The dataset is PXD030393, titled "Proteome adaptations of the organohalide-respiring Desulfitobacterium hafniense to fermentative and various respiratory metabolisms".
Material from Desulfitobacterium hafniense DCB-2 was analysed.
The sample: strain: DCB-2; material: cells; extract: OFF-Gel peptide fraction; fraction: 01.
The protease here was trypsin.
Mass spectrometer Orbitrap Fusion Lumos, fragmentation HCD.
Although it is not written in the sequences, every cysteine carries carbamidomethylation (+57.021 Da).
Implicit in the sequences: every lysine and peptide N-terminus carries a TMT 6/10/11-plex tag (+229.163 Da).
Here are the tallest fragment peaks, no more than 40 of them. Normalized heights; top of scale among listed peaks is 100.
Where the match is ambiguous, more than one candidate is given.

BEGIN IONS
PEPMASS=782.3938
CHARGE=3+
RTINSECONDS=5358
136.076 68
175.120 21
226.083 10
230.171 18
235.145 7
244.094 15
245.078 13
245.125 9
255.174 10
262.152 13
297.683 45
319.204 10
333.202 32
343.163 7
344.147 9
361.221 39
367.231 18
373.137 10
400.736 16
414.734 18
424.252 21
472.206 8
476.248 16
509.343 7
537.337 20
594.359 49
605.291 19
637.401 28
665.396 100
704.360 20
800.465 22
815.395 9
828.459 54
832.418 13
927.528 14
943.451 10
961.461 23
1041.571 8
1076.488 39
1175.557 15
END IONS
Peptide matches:
1. HGLGAYVNEVDEQVEDVSR [99%]
Elemental formula: C97[13C]4H158N27[15N]O36
Monoisotopic mass: 2344.1498 Da
Error: +4.2 ppm
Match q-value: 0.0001
Protein match: GntR domain protein (Dhaf_4413, B8FVL6)
Taxon: Desulfitobacterium hafniense
Precursor neutral mass: 2344.160 Da
Order not fixed by the main ion series: none
Peak identities:
  665.396 b5
  136.076 immonium Y
  828.459 b6
  594.359 b4
  297.683 b4++
  1076.488 y9
  361.221 y3
  333.202 b5++
  637.401 a5
  961.461 y8
  800.465 a6
  175.120 y1
  424.252 b2
  704.360 y6
  537.337 b3
  605.291 y5
  414.734 b6++
  367.231 b1
  230.171 tag ion
  476.248 y4
  1175.557 y10
  244.094 internal NE
  927.528 b7
  262.152 y2
  245.078 internal DE
  832.418 y7
  373.137 internal DEQ
  226.083 internal NE-H2O
  943.451 y8-H2O
  344.147 internal EVD
  245.125 y2-NH3
  815.395 y7-NH3
  1041.571 b8
  472.206 internal VDEQ
  343.163 internal VNE
  509.343 a3